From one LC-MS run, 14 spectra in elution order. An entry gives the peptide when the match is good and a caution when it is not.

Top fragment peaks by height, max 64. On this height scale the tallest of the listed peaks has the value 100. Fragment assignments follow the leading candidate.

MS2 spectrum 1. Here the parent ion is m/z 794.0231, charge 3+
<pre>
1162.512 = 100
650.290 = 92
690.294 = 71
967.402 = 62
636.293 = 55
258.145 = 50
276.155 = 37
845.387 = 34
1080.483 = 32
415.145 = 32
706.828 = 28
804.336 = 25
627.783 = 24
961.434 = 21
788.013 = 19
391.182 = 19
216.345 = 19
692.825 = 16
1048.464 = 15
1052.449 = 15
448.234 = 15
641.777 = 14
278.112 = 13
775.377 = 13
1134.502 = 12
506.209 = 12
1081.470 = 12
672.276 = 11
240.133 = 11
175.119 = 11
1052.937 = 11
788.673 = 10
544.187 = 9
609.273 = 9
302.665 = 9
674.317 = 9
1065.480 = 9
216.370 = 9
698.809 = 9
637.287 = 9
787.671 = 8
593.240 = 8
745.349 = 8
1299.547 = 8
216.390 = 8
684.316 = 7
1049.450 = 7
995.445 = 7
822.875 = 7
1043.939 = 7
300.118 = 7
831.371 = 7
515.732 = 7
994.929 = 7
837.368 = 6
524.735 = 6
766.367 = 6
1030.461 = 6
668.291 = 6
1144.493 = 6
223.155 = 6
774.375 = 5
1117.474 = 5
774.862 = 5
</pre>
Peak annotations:
258.145: y2-H2O
276.155: y2
278.112: int(YN)
300.118: int(PSD)
391.182: y3
415.145: int(PSDD)
448.234: b4
506.209: y4
515.732: b10-H2O²⁺
524.735: b10²⁺
544.187: int(PSDDE)
593.240: y5
609.273: y10²⁺
641.777: b12-NH3²⁺
650.290: b12²⁺
672.276: y6-H2O
674.317: b6
690.294: y6
706.828: b13²⁺
745.349: b7
787.671: precursor-H2O³⁺
788.013: precursor-NH3³⁺
804.336: y7
845.387: b15²⁺
961.434: b9
967.402: y8
994.929: b18²⁺
1030.461: b10-H2O
1043.939: b19-NH3²⁺
1048.464: b10
1052.449: b19²⁺
1080.483: y9
1117.474: y19-NH3²⁺
1144.493: b11-H2O
1162.512: b11
1299.547: b12
Peptide: AGYRPEASESNHLYNPSDDEK picked at isotope +1 - confident

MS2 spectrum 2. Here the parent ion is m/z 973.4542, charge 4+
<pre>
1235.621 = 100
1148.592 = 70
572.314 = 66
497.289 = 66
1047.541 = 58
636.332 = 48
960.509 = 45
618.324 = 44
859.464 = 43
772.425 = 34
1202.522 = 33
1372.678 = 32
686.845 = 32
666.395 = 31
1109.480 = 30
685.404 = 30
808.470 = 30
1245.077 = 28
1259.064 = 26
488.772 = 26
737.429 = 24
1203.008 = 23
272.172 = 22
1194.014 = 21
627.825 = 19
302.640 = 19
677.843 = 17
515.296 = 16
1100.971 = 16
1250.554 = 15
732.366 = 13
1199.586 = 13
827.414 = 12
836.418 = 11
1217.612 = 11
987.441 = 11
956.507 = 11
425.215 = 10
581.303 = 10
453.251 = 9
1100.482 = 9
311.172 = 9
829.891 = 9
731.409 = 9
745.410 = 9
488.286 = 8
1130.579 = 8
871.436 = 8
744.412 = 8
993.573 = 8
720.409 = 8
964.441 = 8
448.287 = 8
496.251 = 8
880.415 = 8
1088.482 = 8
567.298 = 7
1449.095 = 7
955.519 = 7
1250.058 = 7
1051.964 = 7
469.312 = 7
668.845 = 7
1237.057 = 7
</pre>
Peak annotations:
272.172: y2
311.172: int(PVN)
469.312: b3
488.286: b8-H2O²⁺
488.772: b8-NH3²⁺
497.289: b8²⁺
515.296: y5
572.314: y6
618.324: y13²⁺
627.825: b10-NH3²⁺
636.332: b10²⁺
677.843: y14-H2O²⁺
685.404: y7
686.845: y14²⁺
772.425: y8
827.414: y17-H2O²⁺
829.891: b13²⁺
836.418: y17²⁺
859.464: y9
960.509: y10
987.441: b16²⁺
993.573: b8
1047.541: y11
1051.964: b17²⁺
1100.482: b18-H2O²⁺
1100.971: b18-NH3²⁺
1109.480: b18²⁺
1130.579: y12-H2O
1148.592: y12
1194.014: b20-NH3²⁺
1202.522: b20²⁺
1217.612: y13-H2O
1235.621: y13
1250.058: b21-H2O²⁺
1250.554: b21-NH3²⁺
1259.064: b21²⁺
1372.678: y14
Peptide: RRRPVNVDYDEEEGEEEDEGIHSTSTSSLGGSVPR picked at isotope +2 - confident

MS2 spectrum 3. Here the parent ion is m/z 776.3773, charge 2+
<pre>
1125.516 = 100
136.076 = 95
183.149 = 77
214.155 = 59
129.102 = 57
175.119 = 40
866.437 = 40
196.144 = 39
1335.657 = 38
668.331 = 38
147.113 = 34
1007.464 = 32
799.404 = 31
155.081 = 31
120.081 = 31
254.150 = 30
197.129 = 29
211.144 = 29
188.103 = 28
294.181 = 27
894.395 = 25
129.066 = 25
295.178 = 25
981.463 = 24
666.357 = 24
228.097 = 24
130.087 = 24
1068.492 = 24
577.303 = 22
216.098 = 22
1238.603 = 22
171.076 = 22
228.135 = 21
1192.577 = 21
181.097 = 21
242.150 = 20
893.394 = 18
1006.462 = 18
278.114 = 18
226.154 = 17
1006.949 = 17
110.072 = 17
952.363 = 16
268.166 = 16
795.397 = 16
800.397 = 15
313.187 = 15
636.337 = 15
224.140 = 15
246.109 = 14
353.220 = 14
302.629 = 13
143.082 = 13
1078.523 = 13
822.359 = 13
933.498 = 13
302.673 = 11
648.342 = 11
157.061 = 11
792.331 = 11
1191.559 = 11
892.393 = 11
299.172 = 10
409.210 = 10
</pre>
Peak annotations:
136.076: imm(Y)
175.119: y1
188.103: a2
216.098: b2
268.166: int(PLG)
409.210: b4-NH3
648.342: y6-H2O
666.357: y6
668.331: y13²⁺
795.397: y7
866.437: y8
981.463: y9
1068.492: y10
1125.516: y11
1238.603: y12
1335.657: y13
Peptide: NTPLGSDAESAAYVR picked at isotope +1 - confident

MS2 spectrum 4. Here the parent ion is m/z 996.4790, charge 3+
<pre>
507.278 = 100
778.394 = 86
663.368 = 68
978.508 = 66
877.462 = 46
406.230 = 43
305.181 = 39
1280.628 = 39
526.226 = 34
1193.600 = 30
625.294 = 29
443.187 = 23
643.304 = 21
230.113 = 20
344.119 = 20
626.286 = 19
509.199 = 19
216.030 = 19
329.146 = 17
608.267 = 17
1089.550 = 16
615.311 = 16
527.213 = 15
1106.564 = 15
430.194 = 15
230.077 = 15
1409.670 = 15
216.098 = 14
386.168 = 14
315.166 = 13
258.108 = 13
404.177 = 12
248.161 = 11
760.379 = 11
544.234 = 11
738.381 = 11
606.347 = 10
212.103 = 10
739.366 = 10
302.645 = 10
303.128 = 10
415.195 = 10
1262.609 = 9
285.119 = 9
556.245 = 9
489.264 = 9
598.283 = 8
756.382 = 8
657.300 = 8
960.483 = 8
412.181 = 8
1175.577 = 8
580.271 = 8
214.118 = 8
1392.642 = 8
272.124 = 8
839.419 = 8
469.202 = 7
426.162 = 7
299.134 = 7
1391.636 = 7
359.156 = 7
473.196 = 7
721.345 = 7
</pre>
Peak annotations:
212.103: int(TQ-H2O)
214.118: int(VN)
216.098: int(NT)
230.077: int(ND)
230.113: int(TQ)
248.161: y2
258.108: int(QE)
272.124: int(VDG)
285.119: int(TSN-H2O)
303.128: int(TSN)
305.181: y3
315.166: b3
329.146: int(VND)
344.119: int(NDGG)
359.156: int(TQE)
386.168: int(VNDG)
404.177: int(TSNT)
406.230: y4
412.181: b4-H2O
430.194: b4
469.202: b5-H2O
489.264: y5-H2O
507.278: y5
526.226: b6-H2O
527.213: b6-NH3
544.234: b6
606.347: y6
615.311: a7
625.294: b7-H2O
643.304: b7
663.368: y7
738.381: b8-H2O
739.366: b8-NH3
756.382: b8
760.379: y8-H2O
778.394: y8
839.419: b9-H2O
877.462: y9
978.508: y10
1089.550: y11-NH3
1106.564: y11
1193.600: y12
1280.628: y13
1392.642: y14-NH3
1409.670: y14
Peptide: TVNDGGVITSNTSTTQESSQTVDGVTTGTK picked at isotope +2 - confident

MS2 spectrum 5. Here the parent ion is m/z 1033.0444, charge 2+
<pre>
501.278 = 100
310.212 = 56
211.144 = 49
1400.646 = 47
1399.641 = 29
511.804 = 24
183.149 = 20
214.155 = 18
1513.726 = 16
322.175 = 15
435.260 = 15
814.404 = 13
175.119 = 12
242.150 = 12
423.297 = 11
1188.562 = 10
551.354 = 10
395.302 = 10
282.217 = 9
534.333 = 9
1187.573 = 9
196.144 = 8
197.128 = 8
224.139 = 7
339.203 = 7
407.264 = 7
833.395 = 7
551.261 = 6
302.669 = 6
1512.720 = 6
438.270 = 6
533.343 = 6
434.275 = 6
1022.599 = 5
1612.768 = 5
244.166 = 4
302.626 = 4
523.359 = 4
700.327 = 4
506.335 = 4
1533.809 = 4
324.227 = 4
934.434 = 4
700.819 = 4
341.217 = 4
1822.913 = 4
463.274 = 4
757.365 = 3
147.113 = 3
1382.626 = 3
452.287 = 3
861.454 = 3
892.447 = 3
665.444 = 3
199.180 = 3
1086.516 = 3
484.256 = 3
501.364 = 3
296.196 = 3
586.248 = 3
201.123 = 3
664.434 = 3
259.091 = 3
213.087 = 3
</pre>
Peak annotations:
175.119: y1
183.149: int(LP-CO)
211.144: int(LP)
213.087: int(PD)
214.155: a2
224.139: b2-H2O
242.150: b2
310.212: int(PLV)
322.175: b3-NH3
324.227: int(LPL)
339.203: b3
423.297: int(LPLV)
434.275: b4-H2O
435.260: b4-NH3
452.287: b4
484.256: y5-NH3
501.278: y5
523.359: a5
533.343: b5-H2O
534.333: b5-NH3
551.354: b5
586.248: int(PDTGSQ)
664.434: b6
700.327: y14²⁺
814.404: y8
1086.516: y11
1187.573: y12
1382.626: y14-NH3
1399.641: y14
1400.646: y14+i
1512.720: y15
1513.726: y15+i
Peptide: QLPLVLPDTGSQPTDPSAAR picked at isotope +2 - probable

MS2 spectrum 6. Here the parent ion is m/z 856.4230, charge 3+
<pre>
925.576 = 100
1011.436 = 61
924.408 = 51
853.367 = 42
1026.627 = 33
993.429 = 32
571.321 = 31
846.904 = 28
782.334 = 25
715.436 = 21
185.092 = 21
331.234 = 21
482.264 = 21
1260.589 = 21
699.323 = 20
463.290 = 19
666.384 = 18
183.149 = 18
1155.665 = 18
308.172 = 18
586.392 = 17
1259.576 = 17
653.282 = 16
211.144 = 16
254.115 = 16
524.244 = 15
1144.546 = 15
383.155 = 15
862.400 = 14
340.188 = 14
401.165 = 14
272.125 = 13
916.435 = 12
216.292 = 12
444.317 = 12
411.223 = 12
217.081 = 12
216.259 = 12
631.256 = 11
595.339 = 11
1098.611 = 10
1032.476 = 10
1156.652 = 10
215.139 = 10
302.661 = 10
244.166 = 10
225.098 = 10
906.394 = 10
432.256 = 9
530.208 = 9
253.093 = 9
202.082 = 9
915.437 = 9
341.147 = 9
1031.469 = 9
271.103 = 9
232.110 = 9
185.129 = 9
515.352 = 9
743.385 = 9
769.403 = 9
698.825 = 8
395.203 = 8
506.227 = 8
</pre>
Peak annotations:
183.149: int(PL-CO)
185.092: int(SP)
185.129: int(AI)
211.144: int(PL)
217.081: int(SE)
225.098: int(HS)
254.115: int(EAA-H2O)
272.125: int(EAA)
308.172: b3
331.234: y3
340.188: int(PLE)
395.203: b4
401.165: int(EEAA)
411.223: int(PLEA)
444.317: y4
463.290: y9²⁺
482.264: int(PLEAA)
506.227: b10²⁺
515.352: y5
524.244: b5
530.208: int(PSSEE)
586.392: y6
631.256: int(PSSEET)
653.282: b6
715.436: y7
769.403: y15-H2O²⁺
782.334: b7
853.367: b8
906.394: b9-H2O
924.408: b9
925.576: y9
993.429: b10-H2O
1011.436: b10
1026.627: y10
1155.665: y11
Peptide: GLHSEEEAASPSSEETPLEAAIALK picked at isotope +1 - confident

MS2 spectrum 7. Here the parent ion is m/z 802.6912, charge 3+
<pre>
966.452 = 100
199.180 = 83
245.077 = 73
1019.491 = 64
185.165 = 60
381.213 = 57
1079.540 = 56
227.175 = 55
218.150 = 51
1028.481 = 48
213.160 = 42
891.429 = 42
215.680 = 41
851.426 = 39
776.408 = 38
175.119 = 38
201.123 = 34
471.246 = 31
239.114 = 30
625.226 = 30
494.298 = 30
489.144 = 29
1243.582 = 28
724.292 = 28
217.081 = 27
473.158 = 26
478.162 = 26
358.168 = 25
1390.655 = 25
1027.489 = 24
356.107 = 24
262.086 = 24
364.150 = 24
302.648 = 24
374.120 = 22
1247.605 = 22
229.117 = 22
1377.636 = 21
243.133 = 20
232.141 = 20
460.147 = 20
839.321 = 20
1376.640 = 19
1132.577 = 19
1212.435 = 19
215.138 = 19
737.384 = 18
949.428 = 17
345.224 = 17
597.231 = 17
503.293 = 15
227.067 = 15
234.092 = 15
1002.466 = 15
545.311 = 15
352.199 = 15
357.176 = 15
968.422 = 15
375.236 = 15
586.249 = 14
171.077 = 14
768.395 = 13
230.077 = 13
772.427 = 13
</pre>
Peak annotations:
201.123: y2-NH3
218.150: y2
234.092: a2
262.086: b2
356.107: int(DEE-H2O)
357.176: int(NEL)
364.150: int(SEF)
374.120: int(DEE)
381.213: y3
460.147: b4-H2O
471.246: int(EDLL)
478.162: b4
489.144: int(DEED)
494.298: y4
597.231: a5
625.226: b5
724.292: b6
737.384: y6
839.321: b7
851.426: y7
949.428: y8-NH3
966.452: y8
1028.481: y17²⁺
1079.540: y9
1212.435: b10
Peptide: C(cam)TSEFVDEEDLLDNNELYAK picked at isotope +2 - confident

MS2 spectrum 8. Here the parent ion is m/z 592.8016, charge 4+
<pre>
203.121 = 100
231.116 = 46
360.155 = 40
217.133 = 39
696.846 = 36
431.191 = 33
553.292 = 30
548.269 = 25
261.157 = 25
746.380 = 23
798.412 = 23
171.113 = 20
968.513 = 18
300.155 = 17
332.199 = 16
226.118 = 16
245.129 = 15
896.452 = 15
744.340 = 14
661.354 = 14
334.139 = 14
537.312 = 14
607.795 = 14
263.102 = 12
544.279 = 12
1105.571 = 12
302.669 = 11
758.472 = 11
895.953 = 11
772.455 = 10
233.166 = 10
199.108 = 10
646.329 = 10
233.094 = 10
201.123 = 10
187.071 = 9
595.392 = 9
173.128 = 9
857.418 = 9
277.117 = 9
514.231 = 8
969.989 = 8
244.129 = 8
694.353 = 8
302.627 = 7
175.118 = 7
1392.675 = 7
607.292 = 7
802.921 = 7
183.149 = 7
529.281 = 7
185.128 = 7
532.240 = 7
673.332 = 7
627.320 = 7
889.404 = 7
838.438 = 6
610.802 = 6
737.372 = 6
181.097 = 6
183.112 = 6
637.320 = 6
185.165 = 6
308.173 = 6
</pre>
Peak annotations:
171.113: int(GI)
173.128: int(VT-CO)
181.097: int(TP-H2O)
183.112: int(VT-H2O)
185.128: int(AL)
187.071: int(DA)
199.108: int(TP)
201.123: int(VT)
203.121: a2
217.133: int(PF-CO)
231.116: b2
233.094: int(MT)
244.129: y2-NH3
245.129: int(PF)
261.157: y2
263.102: int(FD)
300.155: int(DAL)
308.173: int(HGI)
332.199: y3
334.139: int(FDA)
360.155: int(PFD)
431.191: int(PFDA)
544.279: y10-H2O²⁺
548.269: y5
553.292: y10²⁺
610.802: y11²⁺
637.320: y12-H2O²⁺
646.329: y12²⁺
661.354: y6
696.846: y13²⁺
737.372: y14-H2O²⁺
744.340: b7-H2O
746.380: y14²⁺
798.412: y7
802.921: y15²⁺
838.438: y16²⁺
857.418: b8-H2O
895.953: y17²⁺
896.452: y17²⁺+i
968.513: y9
1105.571: y10
1392.675: y13
Peptide: VMTPFDALVTADHGIHLSEANK picked at isotope +2 - confident

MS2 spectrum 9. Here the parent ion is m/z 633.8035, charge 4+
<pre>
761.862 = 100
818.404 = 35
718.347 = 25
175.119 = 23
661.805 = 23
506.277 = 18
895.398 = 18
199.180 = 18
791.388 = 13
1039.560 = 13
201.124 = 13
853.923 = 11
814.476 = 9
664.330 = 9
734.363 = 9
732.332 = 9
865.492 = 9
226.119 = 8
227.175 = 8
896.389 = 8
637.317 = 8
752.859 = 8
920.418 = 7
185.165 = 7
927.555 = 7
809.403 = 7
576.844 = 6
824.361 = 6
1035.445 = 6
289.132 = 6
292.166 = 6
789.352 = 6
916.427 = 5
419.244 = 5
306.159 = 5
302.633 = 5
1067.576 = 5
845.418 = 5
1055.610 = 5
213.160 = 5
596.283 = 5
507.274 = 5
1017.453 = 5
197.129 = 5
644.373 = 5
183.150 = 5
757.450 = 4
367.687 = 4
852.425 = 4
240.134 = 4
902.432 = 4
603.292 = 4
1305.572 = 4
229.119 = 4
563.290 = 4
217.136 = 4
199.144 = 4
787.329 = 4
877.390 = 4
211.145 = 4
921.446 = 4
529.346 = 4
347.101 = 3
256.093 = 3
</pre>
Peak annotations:
175.119: y1
201.124: int(SL)
229.119: int(LD)
289.132: y2-NH3
292.166: b2
306.159: y2
347.101: int(DC(cam)A)
367.687: y6²⁺
419.244: y3
506.277: y4
596.283: y10²⁺
637.317: y5
661.805: y11²⁺
664.330: b6
718.347: y12²⁺
734.363: y6
752.859: y13-H2O²⁺
761.862: y13²⁺
791.388: y7
809.403: y14-H2O²⁺
818.404: y14²⁺
824.361: b7
845.418: y15-NH3²⁺
853.923: y15²⁺
877.390: b8-H2O
895.398: b8
1017.453: y9-H2O
1305.572: y11-NH3
Peptide: YKGSLDC(cam)ALSIMRDEGPMSLMR picked at isotope +2 - confident

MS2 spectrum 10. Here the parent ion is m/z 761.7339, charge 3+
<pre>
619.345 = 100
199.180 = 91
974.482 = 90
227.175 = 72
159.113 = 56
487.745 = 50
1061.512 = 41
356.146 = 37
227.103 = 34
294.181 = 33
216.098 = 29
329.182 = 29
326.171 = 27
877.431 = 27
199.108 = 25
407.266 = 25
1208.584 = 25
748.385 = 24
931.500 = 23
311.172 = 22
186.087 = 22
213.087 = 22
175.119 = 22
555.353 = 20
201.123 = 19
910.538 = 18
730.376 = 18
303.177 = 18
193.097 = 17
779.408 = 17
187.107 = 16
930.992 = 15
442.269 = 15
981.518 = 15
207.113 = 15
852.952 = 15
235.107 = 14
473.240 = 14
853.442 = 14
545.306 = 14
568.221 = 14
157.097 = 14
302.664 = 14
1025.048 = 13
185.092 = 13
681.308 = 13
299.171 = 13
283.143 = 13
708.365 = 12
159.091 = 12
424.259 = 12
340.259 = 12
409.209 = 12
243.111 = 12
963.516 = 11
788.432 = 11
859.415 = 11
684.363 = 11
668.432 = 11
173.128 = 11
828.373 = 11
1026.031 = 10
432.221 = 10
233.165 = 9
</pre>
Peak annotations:
157.097: int(SP-CO)
173.128: int(LS-CO)
185.092: int(SP)
186.087: int(GQ)
199.108: int(PE-CO)
199.180: a2
201.123: int(LS)
207.113: int(FS-CO)
213.087: int(PD)
216.098: int(SQ)
227.103: int(PE)
227.175: b2
235.107: int(FS)
243.111: int(GQG)
294.181: y2
299.171: int(QIG)
311.172: int(LSQ-H2O)
326.171: int(PDL)
329.182: int(LSQ)
340.259: b3
356.146: int(PEE)
407.266: y3
442.269: int(ILSQ)
473.240: int(PDLF)
487.745: y8²⁺
555.353: b5
568.221: int(PEEPD)
619.345: y5
668.432: b6
681.308: int(PEEPDL)
730.376: y6-H2O
748.385: y6
859.415: y7-H2O
877.431: y7
910.538: b9
974.482: y8
1061.512: y9
1208.584: y10
Peptide: LILSQIGQGYFSPEEPDLFK picked at isotope +2 - confident

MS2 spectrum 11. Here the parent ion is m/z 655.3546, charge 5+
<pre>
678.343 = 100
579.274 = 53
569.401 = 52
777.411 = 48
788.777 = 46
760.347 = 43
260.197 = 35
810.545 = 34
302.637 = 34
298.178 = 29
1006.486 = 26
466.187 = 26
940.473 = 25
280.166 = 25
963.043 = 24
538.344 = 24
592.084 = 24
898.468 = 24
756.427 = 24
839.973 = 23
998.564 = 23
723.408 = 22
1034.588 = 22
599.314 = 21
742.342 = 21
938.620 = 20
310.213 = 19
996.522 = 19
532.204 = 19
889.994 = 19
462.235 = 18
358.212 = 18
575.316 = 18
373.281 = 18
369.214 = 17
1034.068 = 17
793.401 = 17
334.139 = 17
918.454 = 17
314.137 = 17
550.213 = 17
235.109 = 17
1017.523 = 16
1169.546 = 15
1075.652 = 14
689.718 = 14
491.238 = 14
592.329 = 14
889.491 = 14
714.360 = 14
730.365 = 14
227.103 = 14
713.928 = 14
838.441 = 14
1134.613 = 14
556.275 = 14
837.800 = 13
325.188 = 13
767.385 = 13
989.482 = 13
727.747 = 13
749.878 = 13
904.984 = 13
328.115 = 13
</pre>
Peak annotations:
260.197: y2
280.166: int(PSL-H2O)
298.178: int(PSL)
310.213: int(LPV)
314.137: int(SEP)
334.139: b3
358.212: int(PIF)
369.214: int(PSLA)
373.281: y3
532.204: b5-H2O
550.213: b5
569.401: y5
689.718: y19³⁺
713.928: y13²⁺
742.342: b7-H2O
756.427: y21³⁺
760.347: b7
788.777: y22³⁺
810.545: y8
837.800: y23³⁺
839.973: y15²⁺
963.043: y17²⁺
998.564: y18²⁺
1034.068: y19²⁺
1075.652: y10
Peptide: GFESEPIFPSLAAFVHDHTIHQGALPVLLK picked at isotope +2 - confident

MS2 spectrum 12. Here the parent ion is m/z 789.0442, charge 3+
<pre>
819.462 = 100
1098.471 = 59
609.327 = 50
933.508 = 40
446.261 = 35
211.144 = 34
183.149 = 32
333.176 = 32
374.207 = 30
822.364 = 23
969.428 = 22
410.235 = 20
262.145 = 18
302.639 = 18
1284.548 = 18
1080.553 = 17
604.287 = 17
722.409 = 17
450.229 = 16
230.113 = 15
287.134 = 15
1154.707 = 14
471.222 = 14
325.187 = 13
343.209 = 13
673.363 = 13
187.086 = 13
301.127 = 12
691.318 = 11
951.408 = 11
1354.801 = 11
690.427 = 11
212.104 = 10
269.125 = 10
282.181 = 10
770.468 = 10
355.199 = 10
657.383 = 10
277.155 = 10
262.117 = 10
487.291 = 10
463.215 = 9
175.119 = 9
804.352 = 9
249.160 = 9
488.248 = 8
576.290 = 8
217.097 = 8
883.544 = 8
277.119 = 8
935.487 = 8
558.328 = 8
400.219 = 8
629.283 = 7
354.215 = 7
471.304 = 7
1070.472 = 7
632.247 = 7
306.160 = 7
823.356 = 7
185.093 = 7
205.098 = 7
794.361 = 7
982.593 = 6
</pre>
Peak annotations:
183.149: int(PL-CO)
187.086: b2-H2O
205.098: b2
211.144: int(PL)
212.104: int(NP)
249.160: int(LY-CO)
262.117: int(FN)
262.145: y2
277.119: int(FE)
277.155: int(LY)
301.127: int(YH)
325.187: int(NPL)
333.176: y3
374.207: int(PLY)
410.235: y7²⁺
446.261: y4
487.291: int(PLYL)
488.248: int(NPLY)
558.328: int(PLYLA)
576.290: a5
604.287: b5
609.327: y5
691.318: b6
722.409: y6
794.361: a7
804.352: b7-H2O
819.462: y7
822.364: b7
933.508: y8
951.408: b8-H2O
969.428: b8
1070.472: a9
1098.471: b9
1284.548: b10
Peptide: FGVYHSMFEWFNPLYLADK picked at isotope +1 - confident

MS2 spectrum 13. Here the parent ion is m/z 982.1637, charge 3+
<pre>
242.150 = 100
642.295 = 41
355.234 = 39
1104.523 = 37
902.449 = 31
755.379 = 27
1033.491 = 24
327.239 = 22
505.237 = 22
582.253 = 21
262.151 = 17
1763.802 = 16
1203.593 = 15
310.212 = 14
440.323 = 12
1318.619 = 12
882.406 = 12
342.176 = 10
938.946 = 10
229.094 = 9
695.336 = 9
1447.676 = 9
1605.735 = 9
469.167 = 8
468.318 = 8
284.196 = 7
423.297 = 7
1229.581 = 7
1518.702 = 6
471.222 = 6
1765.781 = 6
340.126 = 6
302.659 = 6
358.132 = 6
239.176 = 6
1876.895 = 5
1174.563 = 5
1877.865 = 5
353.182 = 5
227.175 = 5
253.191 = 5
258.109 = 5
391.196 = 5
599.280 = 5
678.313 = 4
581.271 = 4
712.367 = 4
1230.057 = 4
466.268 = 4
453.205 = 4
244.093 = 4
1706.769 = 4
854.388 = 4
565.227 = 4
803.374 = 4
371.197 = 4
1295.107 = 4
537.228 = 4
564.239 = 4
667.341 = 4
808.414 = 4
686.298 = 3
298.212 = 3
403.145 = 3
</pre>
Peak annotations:
227.175: int(LL)
229.094: int(NN)
242.150: b3
244.093: int(EN)
258.109: int(QE)
262.151: y2
284.196: int(LLG)
298.212: int(LAL)
327.239: a4
342.176: int(NNL)
355.234: b4
391.196: y3
403.145: int(SAED)
440.323: a5
468.318: b5
471.222: int(ENNL)
505.237: y4
642.295: y5
755.379: y6
803.374: y14²⁺
882.406: y16²⁺
902.449: y7
938.946: y17²⁺
1033.491: y8
1104.523: y9
1203.593: y10
1318.619: y11
1447.676: y12
1518.702: y13
1605.735: y14
1706.769: y15
1763.802: y16
1876.895: y17
Peptide: GLALLQENNLLGTSAEDVAMFLHNESR picked at isotope +2 - likely; else GLALLQEN(deam)NLLGTSAEDVAMFLHNESR picked at isotope +1 - unlikely; else GLALLQENN(deam)LLGTSAEDVAMFLHNESR picked at isotope +1 - unlikely

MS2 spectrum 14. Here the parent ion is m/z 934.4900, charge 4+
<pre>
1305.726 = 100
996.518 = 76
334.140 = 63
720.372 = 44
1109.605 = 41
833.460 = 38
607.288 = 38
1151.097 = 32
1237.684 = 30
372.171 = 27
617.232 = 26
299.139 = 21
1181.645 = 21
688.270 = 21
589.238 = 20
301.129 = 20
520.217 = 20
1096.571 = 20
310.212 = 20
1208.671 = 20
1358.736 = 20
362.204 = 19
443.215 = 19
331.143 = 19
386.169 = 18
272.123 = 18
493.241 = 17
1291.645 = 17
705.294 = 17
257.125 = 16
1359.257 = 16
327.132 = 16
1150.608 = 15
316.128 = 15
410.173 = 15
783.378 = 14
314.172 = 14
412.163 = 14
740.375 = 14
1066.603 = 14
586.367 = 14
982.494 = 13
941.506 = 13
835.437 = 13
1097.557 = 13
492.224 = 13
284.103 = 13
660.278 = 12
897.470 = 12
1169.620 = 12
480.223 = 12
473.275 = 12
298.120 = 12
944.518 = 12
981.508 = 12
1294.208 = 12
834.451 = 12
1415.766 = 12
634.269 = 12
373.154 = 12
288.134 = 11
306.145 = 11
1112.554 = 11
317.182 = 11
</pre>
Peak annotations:
257.125: int(NAA)
272.123: int(AAE)
301.129: int(WN)
306.145: a3
310.212: int(PVI)
314.172: int(AEI)
316.128: b3-H2O
317.182: int(TSK)
334.140: b3
362.204: y3
373.154: int(GEW)
386.169: int(NAAE)
443.215: int(AEIE)
473.275: int(PVIY)
480.223: int(LNDH)
492.224: a4
493.241: y4
520.217: b4
607.288: y5
617.232: b5-NH3
634.269: b5
688.270: b6-NH3
705.294: b6
720.372: y6
833.460: y7
897.470: y31⁴⁺
996.518: y8
1066.603: y18²⁺
1109.605: y9
1208.671: y10
1237.684: y21²⁺
1294.208: y22²⁺
1305.726: y11
1358.736: y23²⁺
Peptide: FGEWNAAEIEILNDHLFITSKPVIYLINMSQK picked at isotope +1 - confident

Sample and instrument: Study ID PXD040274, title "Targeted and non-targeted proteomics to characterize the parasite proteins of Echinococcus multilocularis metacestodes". organism=Echinococcus multilocularis. Sample details: material: metacestode vesicle tissue; method: nanoLC C18, Q Exactive, data-dependent label-free. Digest: trypsin. These are HCD spectra.